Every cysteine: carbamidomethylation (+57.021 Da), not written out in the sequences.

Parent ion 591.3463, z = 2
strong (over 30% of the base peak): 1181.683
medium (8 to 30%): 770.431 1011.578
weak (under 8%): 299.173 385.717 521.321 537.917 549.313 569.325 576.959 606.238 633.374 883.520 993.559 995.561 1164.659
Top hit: GIQLHK[+86.0368]MIR [high]
Modifications: hydroxyisobutyrylation on K6 | Calculated mass: 1180.6750 Da | Precursor error: +2.5 ppm | Explained intensity: 91% | Neutral mass: 1180.678 Da
Assigned peaks: [(633.37, "y4"), (770.43, "y5"), (385.72, "y5 2+"), (883.52, "y6"), (1011.58, "y7"), (299.17, "b3"), (549.31, "b5"), (521.32, "a5"), (1181.68, "precursor")]

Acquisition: organism=Mus musculus. The peptides result from digestion with trypsin. These spectra were measured on timsTOF Pro. Processing: isotope clusters collapsed and converted to charge 1; other peaks left as measured.